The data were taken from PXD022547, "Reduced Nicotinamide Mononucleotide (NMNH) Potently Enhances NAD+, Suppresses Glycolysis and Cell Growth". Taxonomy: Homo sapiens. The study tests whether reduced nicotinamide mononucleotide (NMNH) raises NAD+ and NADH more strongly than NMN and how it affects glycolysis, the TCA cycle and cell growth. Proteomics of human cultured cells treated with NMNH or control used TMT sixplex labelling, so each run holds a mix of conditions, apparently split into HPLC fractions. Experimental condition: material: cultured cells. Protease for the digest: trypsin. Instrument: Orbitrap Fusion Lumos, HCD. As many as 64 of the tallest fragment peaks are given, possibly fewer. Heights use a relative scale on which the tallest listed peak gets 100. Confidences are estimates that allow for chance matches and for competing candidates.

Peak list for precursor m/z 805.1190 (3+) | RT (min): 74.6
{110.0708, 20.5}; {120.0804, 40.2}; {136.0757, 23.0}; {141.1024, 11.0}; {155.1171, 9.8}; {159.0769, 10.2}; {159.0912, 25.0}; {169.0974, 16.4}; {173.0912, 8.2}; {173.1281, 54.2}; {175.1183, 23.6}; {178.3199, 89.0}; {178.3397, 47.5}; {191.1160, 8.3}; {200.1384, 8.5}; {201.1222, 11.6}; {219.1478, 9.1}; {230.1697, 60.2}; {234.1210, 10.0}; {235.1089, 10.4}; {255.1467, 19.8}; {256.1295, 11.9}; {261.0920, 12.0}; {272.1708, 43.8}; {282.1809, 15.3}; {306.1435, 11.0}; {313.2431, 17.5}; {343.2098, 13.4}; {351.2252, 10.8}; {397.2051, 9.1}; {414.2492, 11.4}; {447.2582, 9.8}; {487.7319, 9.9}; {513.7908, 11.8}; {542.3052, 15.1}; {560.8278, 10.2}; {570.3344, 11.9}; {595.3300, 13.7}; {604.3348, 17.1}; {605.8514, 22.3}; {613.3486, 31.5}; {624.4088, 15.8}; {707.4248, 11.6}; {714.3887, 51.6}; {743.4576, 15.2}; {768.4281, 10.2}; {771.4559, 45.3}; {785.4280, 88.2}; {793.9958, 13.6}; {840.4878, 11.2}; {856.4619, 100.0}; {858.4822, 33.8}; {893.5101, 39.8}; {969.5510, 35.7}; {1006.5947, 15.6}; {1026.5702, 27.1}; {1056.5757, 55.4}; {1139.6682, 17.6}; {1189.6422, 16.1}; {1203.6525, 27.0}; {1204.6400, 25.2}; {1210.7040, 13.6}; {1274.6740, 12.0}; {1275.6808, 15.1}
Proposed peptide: DANIK(tmt)SPALAFSLAATAQAAPR, probability 99%
Modifications: a TMT 6/10/11-plex tag on K5
Calculated monoisotopic mass: 2412.3328 Da
Neutral mass: 2412.335 Da
Labelled peaks: y9 856.4619; y8 785.4280; tag ion 230.1697; y11 1056.5757; internal-SL-CO 173.1281; y7 714.3887; b5 771.4559; y2 272.1708; imm F 120.0804; y10 969.5510; b6 858.4822; y6 613.3486; b8 1026.5702; y12 1203.6525; y1 175.1183; b10++ 605.8514; y2-NH3 255.1467; b9 1139.6682; internal-PA 169.0974; internal-PAL 282.1809; a5 743.4576; y13 isotope 1275.6808; y5 542.3052; b10 1210.7040; y3 343.2098; y13 1274.6740; internal-SPA 256.1295; b9++ 570.3344; b8++ 513.7908; internal-SL 201.1222; y4 414.2492; b6-H2O 840.4878; internal-AFS 306.1435; internal-PA-CO 141.1024; internal-FS 235.1089; a2 159.0769; internal-AT 173.0912